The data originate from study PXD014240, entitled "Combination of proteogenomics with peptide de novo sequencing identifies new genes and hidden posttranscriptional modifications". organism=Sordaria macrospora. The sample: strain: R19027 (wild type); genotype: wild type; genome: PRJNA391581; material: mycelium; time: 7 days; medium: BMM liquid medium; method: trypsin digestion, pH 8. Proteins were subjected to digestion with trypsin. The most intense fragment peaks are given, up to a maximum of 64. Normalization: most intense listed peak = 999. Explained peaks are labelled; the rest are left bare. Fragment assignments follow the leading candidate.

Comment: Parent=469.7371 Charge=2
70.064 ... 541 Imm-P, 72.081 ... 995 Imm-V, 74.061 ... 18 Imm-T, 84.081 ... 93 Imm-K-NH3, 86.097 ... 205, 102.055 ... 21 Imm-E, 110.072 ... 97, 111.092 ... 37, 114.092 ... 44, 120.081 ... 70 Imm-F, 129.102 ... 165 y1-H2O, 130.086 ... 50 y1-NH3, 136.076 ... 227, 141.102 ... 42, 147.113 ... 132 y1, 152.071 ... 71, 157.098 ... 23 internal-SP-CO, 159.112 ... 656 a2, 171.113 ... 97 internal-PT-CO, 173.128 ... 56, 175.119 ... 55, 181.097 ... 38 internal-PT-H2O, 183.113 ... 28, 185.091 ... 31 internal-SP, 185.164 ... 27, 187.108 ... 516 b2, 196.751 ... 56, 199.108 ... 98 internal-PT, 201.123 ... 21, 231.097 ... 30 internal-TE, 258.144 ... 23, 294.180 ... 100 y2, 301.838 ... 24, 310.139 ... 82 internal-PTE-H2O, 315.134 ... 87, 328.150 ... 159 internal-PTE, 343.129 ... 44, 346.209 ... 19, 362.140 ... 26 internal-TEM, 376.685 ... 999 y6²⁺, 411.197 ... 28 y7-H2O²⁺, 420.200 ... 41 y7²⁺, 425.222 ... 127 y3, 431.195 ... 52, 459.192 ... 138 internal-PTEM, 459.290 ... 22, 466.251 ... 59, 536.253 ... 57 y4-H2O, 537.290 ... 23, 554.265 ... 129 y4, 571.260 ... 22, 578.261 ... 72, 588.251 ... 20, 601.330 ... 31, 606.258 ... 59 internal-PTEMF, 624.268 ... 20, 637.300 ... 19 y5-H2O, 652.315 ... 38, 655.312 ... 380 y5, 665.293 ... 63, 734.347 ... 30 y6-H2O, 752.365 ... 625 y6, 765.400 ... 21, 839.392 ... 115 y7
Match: VSPTEMFK (99%)
Modifications: none; Precursor error: +1.9 ppm; Bond coverage: 7 of 7; Protein: cysteine--tRNA ligase (SMACR_03362, A0A8S8ZV43); Position in protein: 796-803; Organism: Sordaria macrospora